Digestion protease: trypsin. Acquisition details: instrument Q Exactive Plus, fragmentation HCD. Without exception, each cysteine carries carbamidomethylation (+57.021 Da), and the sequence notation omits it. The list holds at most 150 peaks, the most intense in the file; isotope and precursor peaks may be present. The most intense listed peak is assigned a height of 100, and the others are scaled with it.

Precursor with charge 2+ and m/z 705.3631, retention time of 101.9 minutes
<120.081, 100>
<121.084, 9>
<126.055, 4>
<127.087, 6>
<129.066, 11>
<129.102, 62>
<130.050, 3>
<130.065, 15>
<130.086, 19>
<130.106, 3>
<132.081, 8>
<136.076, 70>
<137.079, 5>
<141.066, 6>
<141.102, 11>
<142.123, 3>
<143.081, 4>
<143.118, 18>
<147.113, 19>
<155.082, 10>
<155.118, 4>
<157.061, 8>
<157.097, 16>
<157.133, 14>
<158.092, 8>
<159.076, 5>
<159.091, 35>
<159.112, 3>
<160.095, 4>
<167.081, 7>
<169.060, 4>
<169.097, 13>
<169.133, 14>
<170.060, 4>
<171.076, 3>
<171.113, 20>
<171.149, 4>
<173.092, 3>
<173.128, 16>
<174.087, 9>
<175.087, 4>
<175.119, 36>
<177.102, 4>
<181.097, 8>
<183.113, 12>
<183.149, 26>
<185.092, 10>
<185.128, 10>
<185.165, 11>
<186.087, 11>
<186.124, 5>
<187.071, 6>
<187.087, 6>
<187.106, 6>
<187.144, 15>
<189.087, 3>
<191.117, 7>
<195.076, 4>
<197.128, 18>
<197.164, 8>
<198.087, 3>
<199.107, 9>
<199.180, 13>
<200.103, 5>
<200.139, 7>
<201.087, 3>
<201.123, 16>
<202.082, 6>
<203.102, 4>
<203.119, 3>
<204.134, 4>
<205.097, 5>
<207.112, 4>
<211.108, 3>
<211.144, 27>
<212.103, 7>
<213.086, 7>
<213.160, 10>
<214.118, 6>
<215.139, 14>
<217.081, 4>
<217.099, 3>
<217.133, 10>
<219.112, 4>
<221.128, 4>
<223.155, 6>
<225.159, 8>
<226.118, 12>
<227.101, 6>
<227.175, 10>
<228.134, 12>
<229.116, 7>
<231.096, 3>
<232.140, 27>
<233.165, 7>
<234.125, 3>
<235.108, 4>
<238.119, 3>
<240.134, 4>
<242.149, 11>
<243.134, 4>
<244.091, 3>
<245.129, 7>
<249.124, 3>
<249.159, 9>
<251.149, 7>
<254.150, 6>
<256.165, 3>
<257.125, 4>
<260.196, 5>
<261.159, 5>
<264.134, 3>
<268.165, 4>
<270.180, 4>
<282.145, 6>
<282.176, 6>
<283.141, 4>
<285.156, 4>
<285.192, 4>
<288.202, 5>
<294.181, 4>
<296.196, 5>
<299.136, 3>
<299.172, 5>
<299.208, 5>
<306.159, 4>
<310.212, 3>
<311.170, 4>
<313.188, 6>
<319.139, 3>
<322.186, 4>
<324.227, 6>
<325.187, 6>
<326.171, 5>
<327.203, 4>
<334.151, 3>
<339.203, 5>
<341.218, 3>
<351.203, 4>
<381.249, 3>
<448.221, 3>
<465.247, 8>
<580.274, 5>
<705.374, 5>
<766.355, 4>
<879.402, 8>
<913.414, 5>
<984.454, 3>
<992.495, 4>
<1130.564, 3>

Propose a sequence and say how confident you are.
#1 GVVGLAFWDNGFK, firm

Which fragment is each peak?
120.081 [Imm-F], 121.084 [Imm-F M+1], 129.102 [a2], 130.086 [y1-NH3], 147.113 [y1], 157.097 [b2], 159.091 [Imm-W], 160.095 [Imm-W M+1], 242.149 [int GLA], 256.165 [b3], 270.180 [int VGL], 285.192 [a4], 294.181 [y2], 313.188 [b4], 319.139 [int NGF], 341.218 [int VGLA], 351.203 [y3], 448.221 [y4-NH3], 465.247 [y4], 580.274 [y5], 766.355 [y6], 913.414 [y7], 984.454 [y8]

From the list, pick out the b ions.
b2, b3 and b4.

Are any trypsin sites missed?
Missed sites: 0.